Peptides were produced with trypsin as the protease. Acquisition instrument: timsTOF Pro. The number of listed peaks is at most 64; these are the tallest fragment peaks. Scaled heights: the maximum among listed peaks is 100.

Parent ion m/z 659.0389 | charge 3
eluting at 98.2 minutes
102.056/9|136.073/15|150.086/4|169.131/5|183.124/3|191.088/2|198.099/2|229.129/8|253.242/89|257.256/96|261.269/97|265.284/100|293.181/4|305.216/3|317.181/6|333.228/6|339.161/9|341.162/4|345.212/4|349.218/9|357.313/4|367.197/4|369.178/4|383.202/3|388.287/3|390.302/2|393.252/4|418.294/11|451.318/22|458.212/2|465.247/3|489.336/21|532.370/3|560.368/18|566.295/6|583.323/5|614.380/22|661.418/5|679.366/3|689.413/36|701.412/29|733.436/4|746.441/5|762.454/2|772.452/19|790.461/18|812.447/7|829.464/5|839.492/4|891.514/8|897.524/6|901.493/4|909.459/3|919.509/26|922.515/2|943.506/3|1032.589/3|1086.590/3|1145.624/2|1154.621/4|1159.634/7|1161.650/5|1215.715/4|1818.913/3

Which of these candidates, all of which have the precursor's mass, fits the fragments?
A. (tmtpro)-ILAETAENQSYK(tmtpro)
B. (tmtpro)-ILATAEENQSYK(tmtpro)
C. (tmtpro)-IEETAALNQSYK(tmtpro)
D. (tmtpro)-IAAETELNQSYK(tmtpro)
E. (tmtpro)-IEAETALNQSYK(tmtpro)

D, that is, (tmtpro)-IAAETELNQSYK(tmtpro). Matched b and y ions per candidate: 7 for A, 7 for B, 8 for C, 12 for D and 9 for E.

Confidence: very strong, 99%
Identified fragments:
  689.41 b4
  701.41 y3
  919.51 b6
  614.38 y2
  451.32 y1
  489.34 b2
  772.45 b5-H2O
  790.46 b5
  560.37 b3
  136.07 Imm-Y
  418.29 b1
  102.06 Imm-E
  812.45 y4-NH3
  829.46 y4
  661.42 a4
  901.49 b6-H2O
  1032.59 b7
  943.51 y5
  532.37 a3
  390.30 a1